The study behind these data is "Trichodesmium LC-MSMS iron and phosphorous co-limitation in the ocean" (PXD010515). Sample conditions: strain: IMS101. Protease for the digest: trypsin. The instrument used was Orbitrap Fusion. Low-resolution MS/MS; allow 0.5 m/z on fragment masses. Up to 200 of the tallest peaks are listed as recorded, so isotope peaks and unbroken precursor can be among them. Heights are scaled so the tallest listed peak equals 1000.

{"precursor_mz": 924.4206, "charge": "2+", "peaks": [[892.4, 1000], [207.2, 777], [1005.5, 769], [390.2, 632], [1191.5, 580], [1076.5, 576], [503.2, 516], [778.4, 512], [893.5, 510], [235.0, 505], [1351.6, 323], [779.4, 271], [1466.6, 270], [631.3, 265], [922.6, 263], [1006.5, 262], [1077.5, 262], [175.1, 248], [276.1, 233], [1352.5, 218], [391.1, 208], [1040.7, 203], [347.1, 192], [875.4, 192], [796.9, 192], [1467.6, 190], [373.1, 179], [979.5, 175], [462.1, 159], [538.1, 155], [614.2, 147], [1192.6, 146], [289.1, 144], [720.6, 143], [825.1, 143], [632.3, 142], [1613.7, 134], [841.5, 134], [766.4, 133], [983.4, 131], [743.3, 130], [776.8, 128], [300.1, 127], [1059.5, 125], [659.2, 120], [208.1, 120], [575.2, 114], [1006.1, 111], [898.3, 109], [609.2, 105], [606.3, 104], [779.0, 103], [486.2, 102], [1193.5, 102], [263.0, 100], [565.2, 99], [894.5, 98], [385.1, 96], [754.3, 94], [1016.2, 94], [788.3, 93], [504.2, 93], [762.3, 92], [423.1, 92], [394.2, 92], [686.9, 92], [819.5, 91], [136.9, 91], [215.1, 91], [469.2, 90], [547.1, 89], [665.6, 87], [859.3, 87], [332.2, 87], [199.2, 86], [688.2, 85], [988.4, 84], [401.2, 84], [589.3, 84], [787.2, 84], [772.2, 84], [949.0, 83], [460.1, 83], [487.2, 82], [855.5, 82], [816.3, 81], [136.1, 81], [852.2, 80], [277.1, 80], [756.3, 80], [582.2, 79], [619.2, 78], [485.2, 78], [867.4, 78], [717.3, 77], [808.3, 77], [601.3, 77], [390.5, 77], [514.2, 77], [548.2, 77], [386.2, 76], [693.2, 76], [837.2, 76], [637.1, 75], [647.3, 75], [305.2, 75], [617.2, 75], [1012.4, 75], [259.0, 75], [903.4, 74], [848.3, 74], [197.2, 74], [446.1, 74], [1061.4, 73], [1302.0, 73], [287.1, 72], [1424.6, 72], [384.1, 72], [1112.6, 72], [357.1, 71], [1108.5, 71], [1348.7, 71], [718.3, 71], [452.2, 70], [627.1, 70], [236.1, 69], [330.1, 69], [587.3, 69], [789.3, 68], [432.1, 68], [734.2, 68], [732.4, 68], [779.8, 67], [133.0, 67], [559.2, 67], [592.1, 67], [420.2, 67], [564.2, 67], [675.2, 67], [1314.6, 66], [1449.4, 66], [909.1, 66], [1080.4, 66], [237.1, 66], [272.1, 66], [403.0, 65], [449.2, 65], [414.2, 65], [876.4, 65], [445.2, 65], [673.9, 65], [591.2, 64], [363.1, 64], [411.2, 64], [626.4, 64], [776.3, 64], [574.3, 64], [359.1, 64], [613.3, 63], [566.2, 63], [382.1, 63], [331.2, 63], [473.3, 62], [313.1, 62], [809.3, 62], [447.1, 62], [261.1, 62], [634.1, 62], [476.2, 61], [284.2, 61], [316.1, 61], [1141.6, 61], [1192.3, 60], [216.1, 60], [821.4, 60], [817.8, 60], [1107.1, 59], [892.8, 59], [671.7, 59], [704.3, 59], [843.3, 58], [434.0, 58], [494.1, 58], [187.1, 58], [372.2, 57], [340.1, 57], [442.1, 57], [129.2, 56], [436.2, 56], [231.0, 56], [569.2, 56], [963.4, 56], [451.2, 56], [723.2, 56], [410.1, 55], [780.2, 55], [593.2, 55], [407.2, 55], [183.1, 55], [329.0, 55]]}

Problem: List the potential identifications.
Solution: SFFDC(cam)DALNFQITNR
Confidence: 99%

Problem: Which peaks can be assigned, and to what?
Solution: y1 175.1, y2 289.1, y3 390.2, y4 503.2, y5 631.3, y6 778.4, y7 892.4, y8 1005.5, y9 1076.5, y10 1191.5, y11 1351.6, y12 1466.6, y13 1613.7, b2 235.0, b3 382.1, b6 772.2, b7 843.3, y2-NH3 272.1, y3-H2O 372.2, y3-NH3 373.1, y4-H2O 485.2, y4-NH3 486.2, y5-H2O 613.3, y7-NH3 875.4, y8-NH3 988.4, y9-NH3 1059.5, b6-H2O 754.3, a2 207.2, a4 469.2, y4 isotope 504.2, y5 isotope 632.3, y7-NH3 isotope 876.4, y9 isotope 1077.5, y11 isotope 1352.5, y12 isotope 1467.6

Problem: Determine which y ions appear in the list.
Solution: y1, y2, y3, y4, y5, y6, y7, y8, y9, y10, y11, y12 and y13.

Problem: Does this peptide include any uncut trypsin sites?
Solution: No missed sites.